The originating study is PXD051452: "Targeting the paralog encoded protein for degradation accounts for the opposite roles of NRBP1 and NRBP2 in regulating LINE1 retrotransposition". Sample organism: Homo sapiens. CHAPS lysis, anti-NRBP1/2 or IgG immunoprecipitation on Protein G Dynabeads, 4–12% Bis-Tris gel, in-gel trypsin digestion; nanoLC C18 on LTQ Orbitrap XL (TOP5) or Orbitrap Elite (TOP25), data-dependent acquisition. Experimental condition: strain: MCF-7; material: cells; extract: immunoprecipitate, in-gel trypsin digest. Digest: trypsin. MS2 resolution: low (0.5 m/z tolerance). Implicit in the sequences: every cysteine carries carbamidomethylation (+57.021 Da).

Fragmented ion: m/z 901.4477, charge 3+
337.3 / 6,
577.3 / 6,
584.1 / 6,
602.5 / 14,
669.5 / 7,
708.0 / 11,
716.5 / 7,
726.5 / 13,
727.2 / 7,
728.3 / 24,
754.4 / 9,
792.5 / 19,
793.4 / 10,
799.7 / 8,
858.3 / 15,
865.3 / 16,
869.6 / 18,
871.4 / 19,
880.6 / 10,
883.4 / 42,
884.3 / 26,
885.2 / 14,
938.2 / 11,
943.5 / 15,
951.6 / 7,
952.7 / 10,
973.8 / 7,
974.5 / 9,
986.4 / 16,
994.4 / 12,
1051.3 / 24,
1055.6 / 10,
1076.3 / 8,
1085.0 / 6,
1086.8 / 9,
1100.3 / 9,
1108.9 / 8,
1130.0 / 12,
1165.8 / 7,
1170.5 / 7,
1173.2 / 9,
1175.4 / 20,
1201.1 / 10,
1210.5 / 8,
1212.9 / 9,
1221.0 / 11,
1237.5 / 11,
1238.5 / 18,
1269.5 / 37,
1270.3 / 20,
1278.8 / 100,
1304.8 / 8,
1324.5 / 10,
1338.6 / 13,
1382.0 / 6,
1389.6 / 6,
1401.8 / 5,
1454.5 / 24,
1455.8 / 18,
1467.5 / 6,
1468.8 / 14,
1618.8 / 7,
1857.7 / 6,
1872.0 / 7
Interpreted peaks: y5 at 602.5 | y8 at 943.5 | y15^2 at 865.3 | b7 at 858.3 | b15^2 at 880.6 | b16^2 at 938.2 | b17^2 at 994.4 | b18^2 at 1051.3 | b19^2 at 1108.9 | b22^2 at 1278.8 | b6-H2O at 727.2 | b6-NH3 at 728.3 | b15-H2O^2 at 871.4 | b16-NH3 at 1857.7 | b22-H2O^2 at 1269.5 | y9-NH3 or b9-NH3 at 1055.6
Proposed peptide: QE[Methyl]DKDDLDVTELTNEDLLDQLVK
How sure: 0.25
Next best: QEDKD[Methyl]DLDVTELTNEDLLDQLVK [0.20]; QEDKDD[Methyl]LDVTELTNEDLLDQLVK [0.20]; QEDK[Methyl]DDLDVTELTNEDLLDQLVK [0.15]
Positional isomers that this scan does not fully resolve.
Precursor neutral mass: 2701.321 Da